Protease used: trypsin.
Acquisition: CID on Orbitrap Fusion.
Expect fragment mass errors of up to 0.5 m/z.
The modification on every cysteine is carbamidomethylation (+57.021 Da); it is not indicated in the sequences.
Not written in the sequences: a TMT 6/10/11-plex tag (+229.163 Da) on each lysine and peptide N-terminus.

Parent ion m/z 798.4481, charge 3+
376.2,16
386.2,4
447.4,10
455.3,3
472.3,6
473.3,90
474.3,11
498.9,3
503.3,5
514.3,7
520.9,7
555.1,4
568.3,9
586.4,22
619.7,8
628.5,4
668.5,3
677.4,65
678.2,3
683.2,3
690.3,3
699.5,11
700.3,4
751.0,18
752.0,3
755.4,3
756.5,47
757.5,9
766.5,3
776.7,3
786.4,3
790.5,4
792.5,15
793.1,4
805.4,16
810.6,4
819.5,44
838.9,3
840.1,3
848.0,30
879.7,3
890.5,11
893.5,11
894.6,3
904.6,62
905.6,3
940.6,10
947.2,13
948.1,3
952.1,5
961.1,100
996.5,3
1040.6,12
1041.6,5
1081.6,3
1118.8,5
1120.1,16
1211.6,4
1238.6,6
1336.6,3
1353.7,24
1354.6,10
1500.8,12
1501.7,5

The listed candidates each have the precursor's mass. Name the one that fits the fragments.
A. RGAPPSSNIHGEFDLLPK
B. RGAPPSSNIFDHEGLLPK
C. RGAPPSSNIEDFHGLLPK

Answer C: RGAPPSSNIEDFHGLLPK.

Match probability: 0.99
Peak labels:
mz,ion
376.2,y1+
386.2,b1+
447.4,y6++
455.3,y2-H2O+
473.3,y2+
474.3,y2+ iso1
514.3,b3+
520.9,y7++
568.3,y3-H2O+
586.4,y3+
619.7,b10++
668.5,b11-H2O++
677.4,b11++
699.5,y4+
700.3,y4+ iso1
751.0,b12++
756.5,y5+
757.5,y5+ iso1
792.5,p-H2O+++
819.5,b13++
838.9,b14-H2O++
848.0,b14++
893.5,y6+
894.6,y6+ iso1
904.6,b15++
940.6,y15++
952.1,b16-H2O++
961.1,b16++
996.5,b8+
1040.6,y7+
1041.6,y7+ iso1
1238.6,b10+
1336.6,b11-NH3+
1353.7,b11+
1354.6,b11+ iso1
1500.8,b12+
1501.7,b12+ iso1